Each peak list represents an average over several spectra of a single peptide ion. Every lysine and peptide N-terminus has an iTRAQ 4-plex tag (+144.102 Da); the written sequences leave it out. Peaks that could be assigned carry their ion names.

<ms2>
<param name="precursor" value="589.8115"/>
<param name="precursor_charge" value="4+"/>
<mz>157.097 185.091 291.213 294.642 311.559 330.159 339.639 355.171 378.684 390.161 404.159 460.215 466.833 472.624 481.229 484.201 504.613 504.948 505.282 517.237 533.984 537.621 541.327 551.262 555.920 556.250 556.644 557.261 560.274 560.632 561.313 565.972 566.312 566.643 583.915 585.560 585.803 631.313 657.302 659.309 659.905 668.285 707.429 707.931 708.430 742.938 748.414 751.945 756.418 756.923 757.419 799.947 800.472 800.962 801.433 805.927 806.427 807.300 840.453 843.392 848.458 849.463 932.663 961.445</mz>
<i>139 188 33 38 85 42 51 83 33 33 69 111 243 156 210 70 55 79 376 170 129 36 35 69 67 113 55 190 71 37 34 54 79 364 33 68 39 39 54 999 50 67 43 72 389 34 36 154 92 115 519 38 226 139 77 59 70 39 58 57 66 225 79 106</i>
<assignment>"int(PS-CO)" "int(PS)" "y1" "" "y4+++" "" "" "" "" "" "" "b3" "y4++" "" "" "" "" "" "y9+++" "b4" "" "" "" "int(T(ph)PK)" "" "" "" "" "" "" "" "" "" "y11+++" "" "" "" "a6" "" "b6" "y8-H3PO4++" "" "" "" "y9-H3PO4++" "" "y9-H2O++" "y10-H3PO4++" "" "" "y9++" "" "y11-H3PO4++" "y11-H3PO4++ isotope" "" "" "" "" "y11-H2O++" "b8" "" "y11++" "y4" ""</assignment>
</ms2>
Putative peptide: AEDGAAPSPSSET(ph)PKKK
Confidence in the match: low, 50%
Competing matches: AEDGAAPSPSS(ph)ETPKKK - very low, 30%; AEDGAAPSPS(ph)SETPKKK - very low, 20%
Species: Mus musculus

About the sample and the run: The sample analysed here came from Mus musculus. The spectra were recorded with HCD fragmentation.